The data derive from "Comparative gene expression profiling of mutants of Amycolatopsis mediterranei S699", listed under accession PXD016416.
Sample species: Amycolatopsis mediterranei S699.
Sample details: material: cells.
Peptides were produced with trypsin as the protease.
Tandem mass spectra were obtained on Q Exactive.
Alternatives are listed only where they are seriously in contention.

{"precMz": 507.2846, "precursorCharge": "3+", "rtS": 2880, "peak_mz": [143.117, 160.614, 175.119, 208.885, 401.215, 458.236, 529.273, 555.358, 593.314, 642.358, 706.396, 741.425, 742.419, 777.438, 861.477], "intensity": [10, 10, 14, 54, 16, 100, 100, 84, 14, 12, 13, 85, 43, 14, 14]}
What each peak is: 175.119 y1 +R | 401.215 y3 +PE | 458.236 y4 +G | 529.273 y5 +A | 642.358 y6 +L | 593.314 b5 | 706.396 b6 +L | 777.438 b7 +A
Best candidate: WLHGVLATLAGPER
ID confidence: almost certain, 99%
Modified residues: none; Molecular formula: C70H110N20O18; Theoretical neutral mass: 1518.8307 Da; Precursor mass error: +0.8 ppm; Backbone bonds with an ion: 8 of 13; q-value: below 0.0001; Protein match: Trehalose-phosphatase/glycoside hydrolase (RAM_44495, A0A9R0UDW9); Protein's organism: Amycolatopsis mediterranei; Neutral mass: 1518.832 Da